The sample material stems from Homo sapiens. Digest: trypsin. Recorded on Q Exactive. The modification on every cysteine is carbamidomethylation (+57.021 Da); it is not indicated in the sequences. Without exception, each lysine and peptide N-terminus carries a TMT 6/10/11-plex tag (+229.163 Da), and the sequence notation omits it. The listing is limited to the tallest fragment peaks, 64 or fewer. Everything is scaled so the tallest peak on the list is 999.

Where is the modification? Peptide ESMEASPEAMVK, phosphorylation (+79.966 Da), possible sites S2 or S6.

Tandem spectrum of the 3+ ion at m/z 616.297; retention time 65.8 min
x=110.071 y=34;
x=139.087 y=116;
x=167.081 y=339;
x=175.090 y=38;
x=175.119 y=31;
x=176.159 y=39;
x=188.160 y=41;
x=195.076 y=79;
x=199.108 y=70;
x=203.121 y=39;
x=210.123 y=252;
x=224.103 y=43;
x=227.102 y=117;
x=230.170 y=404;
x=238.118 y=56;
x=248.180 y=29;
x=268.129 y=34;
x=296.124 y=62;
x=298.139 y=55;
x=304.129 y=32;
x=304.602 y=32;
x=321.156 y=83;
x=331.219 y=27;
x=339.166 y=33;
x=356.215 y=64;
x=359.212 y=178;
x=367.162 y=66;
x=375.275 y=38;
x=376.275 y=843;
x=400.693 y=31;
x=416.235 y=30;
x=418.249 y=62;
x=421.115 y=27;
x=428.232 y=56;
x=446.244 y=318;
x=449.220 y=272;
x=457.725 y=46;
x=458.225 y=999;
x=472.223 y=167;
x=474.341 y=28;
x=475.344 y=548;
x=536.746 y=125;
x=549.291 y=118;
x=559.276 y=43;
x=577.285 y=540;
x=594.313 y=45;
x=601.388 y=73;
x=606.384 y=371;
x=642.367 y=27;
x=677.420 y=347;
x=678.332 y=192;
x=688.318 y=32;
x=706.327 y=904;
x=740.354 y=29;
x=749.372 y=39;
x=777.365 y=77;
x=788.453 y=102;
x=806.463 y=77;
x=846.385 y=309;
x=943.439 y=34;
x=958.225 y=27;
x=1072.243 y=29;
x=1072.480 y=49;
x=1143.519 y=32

The fragment evidence, b2 at 446.244, b3 at 577.285 and b4 at 706.327, agrees with S6 but not with S2. It is on S6, making the peptide ESMEAS(ph)PEAMVK.

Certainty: 0.99
Peak annotations: internal PE-CO 199.108 | internal PE 227.102 | cleaved tag 230.170 | internal PEA 298.139 | a1 331.219 | b1 359.212 | y1 376.275 | a2 418.249 | b2-H2O 428.232 | b2 446.244 | y2 475.344 | a3 549.291 | b3-H2O 559.276 | b3 577.285 | y3 606.384 | y4 677.420 | a4 678.332 | b4-H2O 688.318 | b4 706.327 | a5 749.372 | b5 777.365 | y5-H2O 788.453 | y5 806.463 | b6-H3PO4 846.385 | b7-H3PO4 943.439 | b8-H3PO4 1072.480 | b9-H3PO4 1143.519